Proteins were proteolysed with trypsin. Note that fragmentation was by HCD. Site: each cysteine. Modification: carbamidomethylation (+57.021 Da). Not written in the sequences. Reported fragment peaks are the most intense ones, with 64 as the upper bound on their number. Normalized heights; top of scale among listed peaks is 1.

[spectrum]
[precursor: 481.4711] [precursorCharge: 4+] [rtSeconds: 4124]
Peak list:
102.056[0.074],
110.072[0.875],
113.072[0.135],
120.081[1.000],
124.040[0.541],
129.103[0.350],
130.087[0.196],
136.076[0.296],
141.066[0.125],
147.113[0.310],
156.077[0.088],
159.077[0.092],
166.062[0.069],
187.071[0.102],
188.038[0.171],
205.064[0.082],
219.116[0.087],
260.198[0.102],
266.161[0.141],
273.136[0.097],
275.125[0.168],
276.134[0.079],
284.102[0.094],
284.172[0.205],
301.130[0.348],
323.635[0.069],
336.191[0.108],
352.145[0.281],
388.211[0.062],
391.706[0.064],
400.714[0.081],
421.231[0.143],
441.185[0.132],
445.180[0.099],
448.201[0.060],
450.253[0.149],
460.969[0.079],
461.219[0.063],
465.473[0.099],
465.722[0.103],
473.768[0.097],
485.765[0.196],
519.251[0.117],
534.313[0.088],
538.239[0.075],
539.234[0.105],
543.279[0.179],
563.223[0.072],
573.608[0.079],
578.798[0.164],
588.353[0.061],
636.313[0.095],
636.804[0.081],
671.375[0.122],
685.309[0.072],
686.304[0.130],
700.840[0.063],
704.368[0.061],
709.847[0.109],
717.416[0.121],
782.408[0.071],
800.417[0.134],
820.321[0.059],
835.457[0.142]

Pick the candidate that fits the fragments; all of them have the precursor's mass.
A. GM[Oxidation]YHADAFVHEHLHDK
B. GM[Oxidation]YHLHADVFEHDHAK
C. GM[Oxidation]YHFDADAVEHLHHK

C, peptide GM[Oxidation]YHFDADAVEHLHHK. b and y ions matched to peaks: 5 for A, 5 for B and 16 for C.

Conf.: very high, 99%
Peaks accounted for: 102.06 [imm(E)], 110.07 [imm(H)], 120.08 [imm(F)], 129.10 [y1-H2O], 130.09 [y1-NH3], 136.08 [imm(Y)], 141.07 [b2-CH4SO], 147.11 [y1], 159.08 [int. DA-CO], 187.07 [int. DA], 205.06 [b2], 266.16 [y2-H2O], 273.14 [int. YH-CO], 275.13 [int. HH], 284.17 [y2], 301.13 [int. YH], 336.19 [y5²⁺], 388.21 [int. HLH], 391.71 [y6-H2O²⁺], 400.71 [y6²⁺], 421.23 [y3], 441.19 [b4-CH4SO], 448.20 [int. YHF], 465.47 [p-CH4SO⁴⁺], 465.72 [p-CH4SO⁴⁺ M+1], 485.77 [y8²⁺], 519.25 [y13³⁺], 534.31 [y4], 543.28 [y9²⁺], 563.22 [int. YHFD], 573.61 [y14³⁺], 578.80 [y10²⁺], 636.31 [y11²⁺], 671.38 [y5], 700.84 [y12-H2O²⁺], 709.85 [y12²⁺], 782.41 [y6-H2O], 800.42 [y6]